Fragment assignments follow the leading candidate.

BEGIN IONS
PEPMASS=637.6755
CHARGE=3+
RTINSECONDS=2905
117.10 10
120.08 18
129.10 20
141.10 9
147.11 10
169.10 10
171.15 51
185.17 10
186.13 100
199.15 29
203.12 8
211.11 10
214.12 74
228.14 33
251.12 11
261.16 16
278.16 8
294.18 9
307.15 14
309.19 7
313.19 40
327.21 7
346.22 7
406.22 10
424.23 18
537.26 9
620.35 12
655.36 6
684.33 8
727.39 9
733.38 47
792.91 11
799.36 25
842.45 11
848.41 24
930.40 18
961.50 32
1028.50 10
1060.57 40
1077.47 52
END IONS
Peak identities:
147.11 → y1 +K
278.16 → y2 +M
1028.50 → y9
727.39 → y14^2+
792.91 → y15^2+ +M
842.45 → y16^2+ +V
228.14 → b2 +VQ
327.21 → b3 +V
129.10 → y1-H2O
211.11 → b2-NH3
Assignment: VQVMGGVVLHEGNIAEMK, probability 90%
Chemical formula: C82H139N23O25S2; Theoretical neutral mass: 1909.9754 Da; Matched intensity: 15%; Species: Brochothrix thermosphacta; Order not shown by the fragments: V1-Q2, G5-L9, H10-E16
Another precursor seems to contribute: VVFMDSSTDFK (2+), giving b2 199.15, y2 294.18, b3 346.22, y6 684.33, y7 799.36, y8 930.40, y9 1077.47

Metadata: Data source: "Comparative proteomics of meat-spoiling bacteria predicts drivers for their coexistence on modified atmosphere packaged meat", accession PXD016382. Experimental condition: material: bacterial cells; medium: meat simulation medium; time: exponential growth phase. Proteolytic enzyme: trypsin. Measured on Q Exactive HF-X (HCD).